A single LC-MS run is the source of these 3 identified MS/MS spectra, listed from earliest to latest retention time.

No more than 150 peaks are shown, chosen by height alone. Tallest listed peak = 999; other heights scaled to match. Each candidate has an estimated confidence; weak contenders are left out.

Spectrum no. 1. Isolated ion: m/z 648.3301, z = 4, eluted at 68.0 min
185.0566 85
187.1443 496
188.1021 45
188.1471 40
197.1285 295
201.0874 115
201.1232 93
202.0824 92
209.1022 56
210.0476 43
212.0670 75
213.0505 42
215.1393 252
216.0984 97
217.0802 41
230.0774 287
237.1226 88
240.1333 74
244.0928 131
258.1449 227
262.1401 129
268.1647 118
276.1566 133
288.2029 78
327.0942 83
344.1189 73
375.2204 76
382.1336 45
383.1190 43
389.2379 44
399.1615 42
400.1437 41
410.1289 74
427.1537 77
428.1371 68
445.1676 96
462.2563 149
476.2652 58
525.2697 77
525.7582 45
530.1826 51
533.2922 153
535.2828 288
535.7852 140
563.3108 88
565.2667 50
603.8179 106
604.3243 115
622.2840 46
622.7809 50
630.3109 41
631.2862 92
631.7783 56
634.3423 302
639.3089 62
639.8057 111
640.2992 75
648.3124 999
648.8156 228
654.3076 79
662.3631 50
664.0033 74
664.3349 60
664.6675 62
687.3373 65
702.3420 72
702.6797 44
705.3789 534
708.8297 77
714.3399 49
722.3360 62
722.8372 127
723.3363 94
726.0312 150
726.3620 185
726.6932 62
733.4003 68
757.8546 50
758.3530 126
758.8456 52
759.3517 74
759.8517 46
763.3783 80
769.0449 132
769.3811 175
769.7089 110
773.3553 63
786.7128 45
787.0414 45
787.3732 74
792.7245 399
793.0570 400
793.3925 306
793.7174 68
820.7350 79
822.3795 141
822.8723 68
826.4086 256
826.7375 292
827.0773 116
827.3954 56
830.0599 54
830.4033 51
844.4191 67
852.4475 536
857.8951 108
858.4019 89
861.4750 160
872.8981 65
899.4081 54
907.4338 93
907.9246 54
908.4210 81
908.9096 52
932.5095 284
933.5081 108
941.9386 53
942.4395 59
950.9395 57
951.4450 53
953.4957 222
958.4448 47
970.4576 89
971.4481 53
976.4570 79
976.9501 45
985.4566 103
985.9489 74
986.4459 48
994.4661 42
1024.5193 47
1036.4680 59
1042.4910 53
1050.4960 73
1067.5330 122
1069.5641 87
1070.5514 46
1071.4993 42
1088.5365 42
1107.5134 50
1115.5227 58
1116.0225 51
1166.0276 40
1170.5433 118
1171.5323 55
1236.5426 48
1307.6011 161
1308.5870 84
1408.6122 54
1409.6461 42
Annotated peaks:
- 187.1443: a2
- 188.1471: a2 isotope
- 197.1285: b2-H2O
- 215.1393: b2
- 258.1449: y2-H2O
- 268.1647: b3-H2O
- 276.1566: y2
- 389.2379: y3
- 476.2652: y4
- 535.2828: y10^2+
- 535.7852: y10^2+ isotope
- 563.3108: y5
- 603.8179: y11^2+
- 604.3243: y11^2+ isotope
- 654.3076: b7-H2O
- 662.3631: y6
- 664.0033: y18^3+
- 664.3349: y18^3+ isotope
- 664.6675: y18^3+ 2nd isotope
- 702.3420: y19^3+
- 702.6797: y19^3+ isotope
- 726.0312: y20^3+
- 726.3620: y20^3+ isotope
- 726.6932: y20^3+ 2nd isotope
- 733.4003: y7
- 769.0449: y21^3+
- 769.3811: y21^3+ isotope
- 769.7089: y21^3+ 2nd isotope
- 792.7245: y22^3+
- 793.0570: y22^3+ isotope
- 793.3925: y22^3+ 2nd isotope
- 826.4086: y23^3+
- 826.7375: y23^3+ isotope
- 827.0773: y23^3+ 2nd isotope
- 861.4750: y8
- 932.5095: y9
- 933.5081: y9 isotope
- 1069.5641: y10
- 1088.5365: y20^2+
Match: LTAEADANRLEAEHHAQAVSSLEK
P(correct): 0.99
Modified residues: none | Elemental formula: C108H176N34O40 | Source protein: Myosin-2 (myo-2, P12845) | Measured neutral mass: 2589.291 Da | Stretches of unproven order: A7-E13, E23-K24
Probable co-eluting peptide: DNNTFATASLDK [z=2] - b2 230.0774, y2 262.1401, b3 344.1189, b4 445.1676, y4 462.2563, y5 533.2922, y6 634.3423, y7 705.3789, y8 852.4475, y9 953.4957, y10 1067.5330

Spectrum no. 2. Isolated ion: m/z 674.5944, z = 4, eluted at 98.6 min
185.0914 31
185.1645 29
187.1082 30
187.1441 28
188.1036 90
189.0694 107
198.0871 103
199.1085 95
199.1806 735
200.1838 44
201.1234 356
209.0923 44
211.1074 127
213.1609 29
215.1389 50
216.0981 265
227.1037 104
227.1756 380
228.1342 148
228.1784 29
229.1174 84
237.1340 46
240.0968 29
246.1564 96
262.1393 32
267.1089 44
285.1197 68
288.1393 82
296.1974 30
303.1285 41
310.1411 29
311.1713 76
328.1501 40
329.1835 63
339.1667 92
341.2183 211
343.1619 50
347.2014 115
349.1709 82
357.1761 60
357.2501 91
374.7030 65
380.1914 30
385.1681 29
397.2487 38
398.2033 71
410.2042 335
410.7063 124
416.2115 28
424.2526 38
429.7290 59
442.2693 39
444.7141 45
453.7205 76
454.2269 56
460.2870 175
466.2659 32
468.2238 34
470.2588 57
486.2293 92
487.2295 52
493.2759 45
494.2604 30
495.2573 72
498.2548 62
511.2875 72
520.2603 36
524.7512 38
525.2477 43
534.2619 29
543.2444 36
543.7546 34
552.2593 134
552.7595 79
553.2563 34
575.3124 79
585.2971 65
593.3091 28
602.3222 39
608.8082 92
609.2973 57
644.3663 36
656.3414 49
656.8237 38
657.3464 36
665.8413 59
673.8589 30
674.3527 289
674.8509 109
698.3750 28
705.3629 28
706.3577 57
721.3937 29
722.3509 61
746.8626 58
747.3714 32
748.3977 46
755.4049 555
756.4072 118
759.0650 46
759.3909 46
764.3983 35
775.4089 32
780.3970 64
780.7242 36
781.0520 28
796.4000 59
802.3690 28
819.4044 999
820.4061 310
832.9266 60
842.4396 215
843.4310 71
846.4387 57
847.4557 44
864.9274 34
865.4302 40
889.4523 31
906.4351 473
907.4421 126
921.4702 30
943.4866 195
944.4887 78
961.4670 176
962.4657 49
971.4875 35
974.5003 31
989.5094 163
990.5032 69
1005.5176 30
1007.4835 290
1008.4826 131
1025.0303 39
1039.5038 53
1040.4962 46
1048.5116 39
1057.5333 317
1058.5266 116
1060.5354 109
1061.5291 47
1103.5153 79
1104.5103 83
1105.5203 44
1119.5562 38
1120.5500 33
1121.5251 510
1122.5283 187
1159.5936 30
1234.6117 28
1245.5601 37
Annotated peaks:
- 201.1234: a2
- 211.1074: b2-H2O
- 229.1174: b2
- 262.1393: y2
- 329.1835: a3
- 339.1667: b3-H2O
- 349.1709: y3
- 357.1761: b3
- 468.2238: y4-H2O
- 486.2293: y4
- 487.2295: y4 isotope
- 495.2573: y9^2+
- 585.2971: y5
- 593.3091: b11-H2O^2+
- 602.3222: b11^2+
- 698.3750: y6
- 746.8626: y13^2+
- 764.3983: y14-CH4SO^2+
- 780.3970: b14^2+
- 796.4000: y14^2+
- 832.9266: y15-CH4SO^2+
- 864.9274: y15^2+
- 865.4302: y15^2+ isotope
- 921.4702: y16^2+
- 989.5094: y9
Match: EVQPETGIIHVVEQM(+15.99)PGHIVHSDK
P(correct): 0.90
Modified residues: oxidation on M15 | Elemental formula: C117H187N33O38S | Source protein: Putative phospholipase B-like 1 (Y37D8A.2, Q9XWV2) | Measured neutral mass: 2694.348 Da | Stretches of unproven order: E1-V2, P4-I8, V12-Q14, P16-H18, D23-K24

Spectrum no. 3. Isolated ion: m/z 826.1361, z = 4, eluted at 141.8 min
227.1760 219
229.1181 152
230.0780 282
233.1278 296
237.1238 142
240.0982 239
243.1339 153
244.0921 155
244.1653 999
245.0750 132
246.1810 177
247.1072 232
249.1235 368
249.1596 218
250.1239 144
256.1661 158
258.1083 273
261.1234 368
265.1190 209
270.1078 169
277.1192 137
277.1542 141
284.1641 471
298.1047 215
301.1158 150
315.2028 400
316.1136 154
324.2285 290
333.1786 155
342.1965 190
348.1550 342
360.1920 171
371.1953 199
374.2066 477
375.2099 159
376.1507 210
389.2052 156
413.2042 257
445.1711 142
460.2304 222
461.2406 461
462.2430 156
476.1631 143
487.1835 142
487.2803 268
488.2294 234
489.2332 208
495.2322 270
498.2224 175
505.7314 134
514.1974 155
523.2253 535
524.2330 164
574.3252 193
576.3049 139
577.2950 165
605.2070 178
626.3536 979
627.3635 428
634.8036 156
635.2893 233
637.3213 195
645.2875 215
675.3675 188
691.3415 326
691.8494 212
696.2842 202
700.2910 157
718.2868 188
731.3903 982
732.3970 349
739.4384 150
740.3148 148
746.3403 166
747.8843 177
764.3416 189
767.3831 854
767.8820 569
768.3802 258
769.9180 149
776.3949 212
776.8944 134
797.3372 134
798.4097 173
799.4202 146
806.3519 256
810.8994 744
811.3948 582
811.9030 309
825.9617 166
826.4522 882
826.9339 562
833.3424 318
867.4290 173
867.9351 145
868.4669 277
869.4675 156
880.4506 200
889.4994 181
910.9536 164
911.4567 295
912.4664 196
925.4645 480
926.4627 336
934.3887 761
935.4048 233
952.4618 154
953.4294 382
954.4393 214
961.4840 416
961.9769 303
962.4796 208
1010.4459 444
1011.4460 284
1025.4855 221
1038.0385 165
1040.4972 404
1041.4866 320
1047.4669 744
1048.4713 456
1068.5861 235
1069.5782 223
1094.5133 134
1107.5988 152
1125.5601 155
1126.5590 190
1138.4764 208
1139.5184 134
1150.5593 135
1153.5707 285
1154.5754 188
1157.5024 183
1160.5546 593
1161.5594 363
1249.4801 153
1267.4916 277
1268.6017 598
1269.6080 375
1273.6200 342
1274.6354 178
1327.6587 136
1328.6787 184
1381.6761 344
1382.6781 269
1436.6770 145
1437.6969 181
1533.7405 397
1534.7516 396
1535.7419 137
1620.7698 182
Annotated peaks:
- 240.0982: b3-H2O
- 244.1653: y2
- 258.1083: b3
- 461.2406: y12^3+
- 488.2294: PWFG internal
- 495.2322: a5
- 505.7314: b9^2+
- 523.2253: b5
- 524.2330: b5 isotope
- 577.2950: y10^2+
- 634.8036: y11^2+
- 691.3415: y12^2+
- 691.8494: y12^2+ isotope
- 731.3903: y6
- 732.3970: y6 isotope
- 747.8843: y13^2+
- 798.4097: y14^2+
- 806.3519: b7
- 925.4645: y8
- 926.4627: y8 isotope
- 935.4048: b8-H2O
- 953.4294: b8
- 954.4393: b8 isotope
- 1010.4459: b9
- 1011.4460: b9 isotope
- 1040.4972: y9
- 1153.5707: y10
- 1154.5754: y10 isotope
- 1157.5024: b10
- 1268.6017: y11
- 1269.6080: y11 isotope
- 1381.6761: y12
- 1382.6781: y12 isotope
Match: AADQHPWFGM(+15.99)EQEYTLLDIDGHPFGWPK
P(correct): 0.99
Modified residues: oxidation on M10 | Elemental formula: C153H209N37O44S | Source protein: Glutamine synthetase (gln-3, Q9U307) | Measured neutral mass: 3300.515 Da | Stretches of unproven order: A1-D3, Q4-H5, P6-W7, E11-Y14, G21-H22, P23-W26, P27-K28

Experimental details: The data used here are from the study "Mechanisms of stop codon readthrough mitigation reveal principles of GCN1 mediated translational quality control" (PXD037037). Organisms in this study: Caenorhabditis elegans and Homo sapiens. enzyme=trypsin. Fragmentation: HCD; instrument: Q Exactive HF.